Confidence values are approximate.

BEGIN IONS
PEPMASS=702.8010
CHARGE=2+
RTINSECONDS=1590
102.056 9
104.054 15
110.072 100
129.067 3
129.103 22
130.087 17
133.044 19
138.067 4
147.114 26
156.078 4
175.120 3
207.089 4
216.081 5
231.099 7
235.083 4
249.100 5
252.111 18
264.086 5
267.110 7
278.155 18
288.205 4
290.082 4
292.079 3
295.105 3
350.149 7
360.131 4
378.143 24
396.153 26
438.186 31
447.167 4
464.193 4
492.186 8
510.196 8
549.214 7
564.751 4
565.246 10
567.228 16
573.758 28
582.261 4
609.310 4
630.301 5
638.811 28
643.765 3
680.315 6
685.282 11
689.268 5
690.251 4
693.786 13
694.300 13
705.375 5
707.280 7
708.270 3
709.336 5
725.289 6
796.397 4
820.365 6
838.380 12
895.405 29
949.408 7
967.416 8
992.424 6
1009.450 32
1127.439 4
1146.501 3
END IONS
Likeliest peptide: EEHNGGTLEC(+57.02)MK (high)
Mods: carbamidomethylation on C10 | Chemical formula: C55H89N17O22S2 | Monoisotopic mass: 1403.5809 Da | Precursor mass error: +4.6 ppm | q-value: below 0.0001 | Source protein: NADH-ubiquinone oxidoreductase (CAALFM_CR02620CA, Q5A222) | Residues: 62-73 | Organism: Candida albicans | Observed mass: 1403.587 Da
Peak assignments: 147.114 (y1+), 278.155 (y2+), 438.186 (y3+), 567.228 (y4+), 680.315 (y5+), 895.405 (y8+), 1009.450 (y9+), 1146.501 (y10+), 573.758 (y10++), 396.153 (b3+), 510.196 (b4+), 725.289 (b7+), 838.380 (b8+), 967.416 (b9+), 1127.439 (b10+), 129.103 (y1-H2O+), 130.087 (y1-NH3+), 992.424 (y9-NH3+), 564.751 (y10-H2O++), 565.246 (y10-NH3++), 378.143 (b3-H2O+), 492.186 (b4-H2O+), 549.214 (b5-H2O+), 707.280 (b7-H2O+), 820.365 (b8-H2O+), 949.408 (b9-H2O+), 102.056 (a1+), 231.099 (a2+), 249.100 (int EH-H2O), 252.111 (int HN), 264.086 (int C(+57.02)M-CO), 267.110 (int EH), 290.082 (int EC(+57.02)), 292.079 (int C(+57.02)M), 104.054 (imm(M)), 110.072 (imm(H)), 133.044 (imm(C(cam)))

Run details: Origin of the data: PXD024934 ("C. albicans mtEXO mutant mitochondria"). The analysed material came from Candida albicans. Sample conditions: material: isolated mitochondria; extract: FASP trypsin digest. Proteins were proteolysed with trypsin. The instrument was LTQ Orbitrap Elite, and the fragmentation method was HCD.